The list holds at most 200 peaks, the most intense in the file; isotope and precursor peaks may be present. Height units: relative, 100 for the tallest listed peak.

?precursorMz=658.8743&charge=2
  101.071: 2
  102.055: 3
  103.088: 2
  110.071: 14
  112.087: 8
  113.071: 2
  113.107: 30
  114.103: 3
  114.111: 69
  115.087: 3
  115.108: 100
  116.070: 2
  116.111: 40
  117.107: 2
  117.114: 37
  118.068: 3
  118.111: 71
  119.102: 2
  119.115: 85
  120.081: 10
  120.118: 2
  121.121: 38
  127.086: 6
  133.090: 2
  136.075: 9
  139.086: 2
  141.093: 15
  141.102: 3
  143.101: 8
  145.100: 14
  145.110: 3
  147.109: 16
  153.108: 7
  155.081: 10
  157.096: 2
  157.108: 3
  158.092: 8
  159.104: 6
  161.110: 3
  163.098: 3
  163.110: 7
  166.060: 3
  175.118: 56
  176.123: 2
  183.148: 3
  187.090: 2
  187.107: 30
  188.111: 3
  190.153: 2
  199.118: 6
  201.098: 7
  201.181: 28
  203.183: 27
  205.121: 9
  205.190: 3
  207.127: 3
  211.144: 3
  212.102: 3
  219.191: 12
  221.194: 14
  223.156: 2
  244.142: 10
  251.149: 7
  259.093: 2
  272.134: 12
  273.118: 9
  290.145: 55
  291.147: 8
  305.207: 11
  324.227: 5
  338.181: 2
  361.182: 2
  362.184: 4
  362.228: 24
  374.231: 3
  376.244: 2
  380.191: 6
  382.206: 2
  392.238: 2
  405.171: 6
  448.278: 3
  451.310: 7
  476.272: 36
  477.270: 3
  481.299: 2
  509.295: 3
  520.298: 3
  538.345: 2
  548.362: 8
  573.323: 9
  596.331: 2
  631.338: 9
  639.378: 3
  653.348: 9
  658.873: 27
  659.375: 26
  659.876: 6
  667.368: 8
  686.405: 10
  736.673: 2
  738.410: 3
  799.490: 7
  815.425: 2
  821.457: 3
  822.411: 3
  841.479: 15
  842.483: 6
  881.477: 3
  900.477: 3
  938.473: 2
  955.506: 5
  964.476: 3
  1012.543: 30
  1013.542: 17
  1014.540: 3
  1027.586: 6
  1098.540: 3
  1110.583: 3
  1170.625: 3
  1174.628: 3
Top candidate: (+304.21)-GNPILLDN(+0.98)R (confident)
Mods: an iTRAQ 8-plex tag on the N-terminus and deamidation on N8; Formula: C50[13C]7H97N16[15N]O18; Calculated mass: 1315.7403 Da; Error: -4.7 ppm; Explained intensity: 63%; Observed mass: 1315.734 Da
Assigned peaks:
immonium R-NH3 112.087
reporter 113.107
reporter 114.103
reporter 114.111
reporter 115.108
reporter 116.111
reporter 117.107
reporter 117.114
reporter 118.111
reporter 119.102
reporter 119.115
reporter 120.118
reporter 121.121
y1-H2O 157.108
y1-NH3 158.092
y1 175.118
y1+i 176.123
y2-H2O 272.134
y2-NH3 273.118
y2 290.145
y2+i 291.147
intact tag 305.207
int. PIL 324.227
b1 362.228
y3 405.171
a2 448.278
b2 476.272
b3 573.323
y5 631.338
prec²⁺ 658.873
prec²⁺+i 659.375
prec²⁺+2i 659.876
b4 686.405
b5 799.490
y7 841.479
y7+i 842.483
y8-NH3 938.473
y8 955.506
b7 1027.586

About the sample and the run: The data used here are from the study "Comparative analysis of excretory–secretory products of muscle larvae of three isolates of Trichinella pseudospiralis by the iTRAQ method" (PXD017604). Sampled organism(s): Trichinella pseudospiralis. Sample details: material: excretory-secretory products of muscle larvae; time: muscle larva stage; isolates mixed: USA, Australia, Russia (2 channels each). The peptides result from digestion with trypsin. The instrument used was Q Exactive.